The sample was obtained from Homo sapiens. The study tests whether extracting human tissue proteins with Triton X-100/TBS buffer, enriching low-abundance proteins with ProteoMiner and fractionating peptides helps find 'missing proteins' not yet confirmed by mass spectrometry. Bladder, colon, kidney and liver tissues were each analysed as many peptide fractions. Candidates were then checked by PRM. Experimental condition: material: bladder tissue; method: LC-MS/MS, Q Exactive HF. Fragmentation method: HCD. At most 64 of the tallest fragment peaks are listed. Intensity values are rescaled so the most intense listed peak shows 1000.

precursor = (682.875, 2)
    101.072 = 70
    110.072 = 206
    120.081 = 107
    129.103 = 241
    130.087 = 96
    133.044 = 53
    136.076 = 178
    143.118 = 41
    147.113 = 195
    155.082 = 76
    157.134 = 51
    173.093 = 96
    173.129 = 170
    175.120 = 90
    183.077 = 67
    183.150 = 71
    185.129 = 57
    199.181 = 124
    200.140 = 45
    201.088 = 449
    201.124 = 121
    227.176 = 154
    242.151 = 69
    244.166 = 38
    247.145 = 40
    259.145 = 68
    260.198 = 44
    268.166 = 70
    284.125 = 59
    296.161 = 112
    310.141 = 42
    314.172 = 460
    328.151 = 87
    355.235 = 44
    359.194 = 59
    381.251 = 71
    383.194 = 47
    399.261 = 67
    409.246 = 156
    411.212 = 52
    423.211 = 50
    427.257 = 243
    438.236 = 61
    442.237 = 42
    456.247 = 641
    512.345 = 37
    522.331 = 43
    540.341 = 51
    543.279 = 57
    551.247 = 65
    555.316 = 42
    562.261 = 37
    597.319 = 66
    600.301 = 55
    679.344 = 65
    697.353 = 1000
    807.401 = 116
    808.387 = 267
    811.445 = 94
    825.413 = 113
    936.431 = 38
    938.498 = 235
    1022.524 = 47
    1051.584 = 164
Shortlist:
#1 EAILLQPGSPPDK (secure, 99%)
Mods: none; Monoisotopic mass: 1363.7347 Da; Explained intensity: 74%; Cleavages seen: 10 of 12; Precursor neutral mass: 1363.735 Da
Labelled peaks:
Q immonium: 101.072
y1-H2O: 129.103
y1-NH3: 130.087
y1: 147.113
internal PG: 155.082
internal AI-CO: 157.134
a2: 173.093
b2-H2O: 183.077
internal AI: 185.129
internal IL-CO: 199.181
b2: 201.088
internal IL: 227.176
internal LQ: 242.151
b3-H2O: 296.161
internal PPD: 310.141
b3: 314.172
internal LLQ: 355.235
y3: 359.194
a4: 399.261
b4-H2O: 409.246
b4: 427.257
y4-H2O: 438.236
y4: 456.247
a5: 512.345
b5-H2O: 522.331
b5: 540.341
y5: 543.279
internal PGSPPD: 551.247
y6: 600.301
y7-H2O: 679.344
y7: 697.353
y8-H2O: 807.401
y8-NH3: 808.387
y8: 825.413
y9: 938.498
y10: 1051.584